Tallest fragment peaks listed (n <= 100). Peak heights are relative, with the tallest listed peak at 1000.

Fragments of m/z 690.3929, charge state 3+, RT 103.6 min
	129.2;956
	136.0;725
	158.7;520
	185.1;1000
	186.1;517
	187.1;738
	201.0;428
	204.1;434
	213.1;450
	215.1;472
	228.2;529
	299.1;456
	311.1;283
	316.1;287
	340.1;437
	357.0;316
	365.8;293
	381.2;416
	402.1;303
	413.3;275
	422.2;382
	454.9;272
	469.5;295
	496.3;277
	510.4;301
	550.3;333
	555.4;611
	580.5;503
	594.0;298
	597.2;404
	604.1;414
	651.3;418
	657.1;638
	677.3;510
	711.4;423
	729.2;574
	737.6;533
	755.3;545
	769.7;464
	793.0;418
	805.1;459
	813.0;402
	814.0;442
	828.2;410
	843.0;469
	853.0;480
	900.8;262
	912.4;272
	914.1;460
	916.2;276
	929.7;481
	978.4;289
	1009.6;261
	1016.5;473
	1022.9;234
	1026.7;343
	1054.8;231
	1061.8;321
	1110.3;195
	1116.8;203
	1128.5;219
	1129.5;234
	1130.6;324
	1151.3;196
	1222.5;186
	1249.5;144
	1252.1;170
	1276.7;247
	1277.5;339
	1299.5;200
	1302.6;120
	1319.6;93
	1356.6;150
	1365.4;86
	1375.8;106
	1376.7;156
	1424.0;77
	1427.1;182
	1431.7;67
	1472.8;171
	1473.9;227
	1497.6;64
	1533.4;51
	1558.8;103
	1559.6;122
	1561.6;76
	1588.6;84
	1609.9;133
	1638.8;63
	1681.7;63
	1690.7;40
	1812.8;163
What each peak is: a2+ (185.1) | y1-H2O+ (129.2) | b14++ (755.3) | y9+ (1016.5) | b2+ (213.1) | y2+ (204.1) | b6+ (597.2) | b15++ (813.0) | y18++ (978.4) | y16++ (900.8) | y11+ (1276.7) | y10+ (1129.5) | y13+ (1472.8) | y12+ (1375.8)
Match: IVGVNNPVFLLDEVDKLGK (very strong)
Formula: C95H157N23O28; Calculated monoisotopic mass: 2068.1568 Da; Precursor mass error: +0.0 ppm; Bond coverage: 11 of 18; Source protein: Lon protease homolog 2, peroxisomal (lonp2, Q2TAF8); Residues: 435-453; Protein's organism: Xenopus laevis; Residues whose order the peaks leave open: V4-N6, L11-V14, K16-L17, G18-K19

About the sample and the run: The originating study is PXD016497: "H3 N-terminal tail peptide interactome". Source species: Xenopus laevis. The sample: material: egg extract; extract: biotinylated H3.3 N-terminal tail peptide pull-down, streptavidin beads. Protein digestion was performed with trypsin. The spectra come from Orbitrap Fusion, and fragmentation was by HCD. Low-resolution MS/MS; allow 0.5 m/z on fragment masses.